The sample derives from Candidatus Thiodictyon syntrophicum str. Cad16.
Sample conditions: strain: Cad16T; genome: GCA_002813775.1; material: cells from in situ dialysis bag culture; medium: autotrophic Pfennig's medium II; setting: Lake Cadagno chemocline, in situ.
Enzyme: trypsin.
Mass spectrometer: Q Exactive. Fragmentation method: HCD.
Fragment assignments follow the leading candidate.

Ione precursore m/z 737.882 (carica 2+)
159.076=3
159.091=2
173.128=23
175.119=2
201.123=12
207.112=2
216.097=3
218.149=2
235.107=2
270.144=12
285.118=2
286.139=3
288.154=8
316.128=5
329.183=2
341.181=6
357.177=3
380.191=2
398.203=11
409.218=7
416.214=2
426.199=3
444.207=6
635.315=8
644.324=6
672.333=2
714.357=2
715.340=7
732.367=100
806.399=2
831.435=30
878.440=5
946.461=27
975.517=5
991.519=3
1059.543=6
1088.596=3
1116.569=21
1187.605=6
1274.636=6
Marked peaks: 159.076 (internal SA) | 173.128 (a(2)) | 175.119 (y(1)) | 201.123 (b(2)) | 207.112 (internal FS-CO) | 216.097 (internal SAG) | 235.107 (internal FS) | 270.144 (b(3)-H2O) | 286.139 (internal GLD) | 288.154 (b(3)) | 329.183 (internal LSAG) | 341.181 (b(4)-H2O) | 357.177 (internal AGLD) | 398.203 (b(5)-H2O) | 409.218 (y(3)) | 416.214 (b(5)) | 635.315 (y(5)) | 644.324 (b(7)) | 714.357 (y(6)-H2O) | 715.340 (y(6)-NH3) | 732.367 (y(6)) | 831.435 (y(7)) | 946.461 (y(8)) | 1059.543 (y(9)) | 1116.569 (y(10)) | 1187.605 (y(11)) | 1274.636 (y(12))
Assignment: SLSAGLDVPPEFSR - very strong, 99%
Modifications: none
Elemental formula: C65H103N17O22
Monoisotopic mass: 1473.7464 Da
Matched intensity: 88%
Bonds covered: 10 of 13
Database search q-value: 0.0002
Precursor neutral mass: 1473.749 Da